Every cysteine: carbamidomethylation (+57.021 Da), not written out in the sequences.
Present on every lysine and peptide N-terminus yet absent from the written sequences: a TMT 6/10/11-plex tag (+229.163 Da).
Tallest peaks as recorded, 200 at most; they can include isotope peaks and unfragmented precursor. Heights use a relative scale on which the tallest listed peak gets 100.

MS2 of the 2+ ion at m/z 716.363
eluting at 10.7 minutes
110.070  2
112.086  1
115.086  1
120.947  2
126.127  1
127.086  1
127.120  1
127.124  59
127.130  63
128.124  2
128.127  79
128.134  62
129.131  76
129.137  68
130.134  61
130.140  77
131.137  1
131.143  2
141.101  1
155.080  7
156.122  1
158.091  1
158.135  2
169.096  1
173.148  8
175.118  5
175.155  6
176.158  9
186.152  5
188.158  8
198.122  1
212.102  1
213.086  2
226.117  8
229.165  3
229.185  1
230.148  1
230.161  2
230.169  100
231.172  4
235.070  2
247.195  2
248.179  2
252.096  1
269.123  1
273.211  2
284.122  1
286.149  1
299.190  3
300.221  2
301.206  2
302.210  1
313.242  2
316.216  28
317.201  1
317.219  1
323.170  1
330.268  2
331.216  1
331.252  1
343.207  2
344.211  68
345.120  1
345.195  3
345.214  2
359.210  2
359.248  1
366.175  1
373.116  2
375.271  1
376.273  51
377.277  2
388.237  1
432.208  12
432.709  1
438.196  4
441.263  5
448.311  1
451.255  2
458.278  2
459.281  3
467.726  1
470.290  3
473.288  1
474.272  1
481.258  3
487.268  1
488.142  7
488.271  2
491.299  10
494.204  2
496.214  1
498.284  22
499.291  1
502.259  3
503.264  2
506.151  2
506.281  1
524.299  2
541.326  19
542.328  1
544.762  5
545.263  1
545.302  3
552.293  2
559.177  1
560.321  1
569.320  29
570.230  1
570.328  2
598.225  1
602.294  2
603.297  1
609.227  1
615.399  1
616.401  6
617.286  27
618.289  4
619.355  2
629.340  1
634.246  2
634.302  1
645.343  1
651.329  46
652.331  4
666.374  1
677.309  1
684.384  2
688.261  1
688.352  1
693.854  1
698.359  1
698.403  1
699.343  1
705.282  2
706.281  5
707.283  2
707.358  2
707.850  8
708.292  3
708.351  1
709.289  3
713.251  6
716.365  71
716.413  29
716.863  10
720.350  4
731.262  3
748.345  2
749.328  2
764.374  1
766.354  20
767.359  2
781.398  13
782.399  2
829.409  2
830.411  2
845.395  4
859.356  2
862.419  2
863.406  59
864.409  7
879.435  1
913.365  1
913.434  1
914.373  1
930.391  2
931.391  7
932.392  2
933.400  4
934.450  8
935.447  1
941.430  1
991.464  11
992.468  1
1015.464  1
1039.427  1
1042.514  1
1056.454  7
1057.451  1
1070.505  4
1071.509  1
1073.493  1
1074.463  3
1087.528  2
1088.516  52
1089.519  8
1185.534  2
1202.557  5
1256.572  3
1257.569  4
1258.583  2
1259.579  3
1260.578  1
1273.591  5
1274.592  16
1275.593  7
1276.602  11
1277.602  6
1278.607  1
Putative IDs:
1) NPGAPN[Deamidated]CDK 99%
Modified residues: deamidation on N6
Molecular formula: C54[13C]8H100N14[15N]2O20S
Calculated mass: 1430.7230 Da
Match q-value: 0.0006
Precursor neutral mass: 1430.711 Da
Stretches of unproven order: none
Fragment ions: 126.127 [reporter]; 127.086 [PG-CO internal]; 127.120 [reporter]; 127.124 [reporter]; 127.130 [reporter]; 128.124 [reporter]; 128.127 [reporter]; 128.134 [reporter]; 129.131 [reporter]; 129.137 [reporter]; 130.134 [reporter]; 130.140 [reporter]; 131.137 [reporter]; 131.143 [reporter]; 141.101 [AP-CO internal]; 155.080 [PG internal]; 169.096 [AP internal]; 213.086 [PN[Deamidated] internal]; 226.117 [PGA internal]; 230.169 [tag ion]; 231.172 [tag ion+i]; 284.122 [APN[Deamidated] internal]; 316.216 [a1]; 317.219 [a1+i]; 323.170 [PGAP internal]; 344.211 [b1]; 345.214 [b1+i]; 359.248 [y1-NH3]; 373.116 [PN[Deamidated]C internal]; 376.273 [y1]; 377.277 [y1+i]; 432.208 [y5^2]; 432.709 [y5^2+i]; 438.196 [PGAPN[Deamidated] internal]; 441.263 [b2]; 467.726 [y6^2]; 470.290 [a3]; 473.288 [y2-H2O]; 474.272 [y2-NH3]; 481.258 [b3-NH3]; 488.142 [PN[Deamidated]CD internal]; 491.299 [y2]; 498.284 [b3]; 499.291 [b3+i]; 541.326 [a4]; 542.328 [a4+i]; 544.762 [y8^2]; 545.263 [y8^2+i]; 552.293 [b4-NH3]; 569.320 [b4]; 570.328 [b4+i]; 598.225 [PGAPN[Deamidated]C internal]; 634.302 [y3-NH3]; 651.329 [y3]; 652.331 [y3+i]; 666.374 [b5]; 707.358 [prec-H2O^2]; 707.850 [prec-NH3^2]; 708.351 [prec-NH3^2+i]; 716.365 [prec^2]; 716.863 [prec^2+i]; 748.345 [y4-H2O]; 749.328 [y4-NH3]; 764.374 [b6-NH3]; 766.354 [y4]; 767.359 [y4+i]; 781.398 [b6]; 782.399 [b6+i]; 845.395 [y5-H2O]; 863.406 [y5]; 864.409 [y5+i]; 913.434 [a7]; 934.450 [y6]; 935.447 [y6+i]; 941.430 [b7]; 991.464 [y7]; 992.468 [y7+i]; 1039.427 [b8-NH3]; 1056.454 [b8]; 1057.451 [b8+i]; 1070.505 [y8-H2O]; 1071.509 [y8-H2O+i]; 1088.516 [y8]; 1089.519 [y8+i]

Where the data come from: Cleavage enzyme: trypsin. Fragmented using HCD.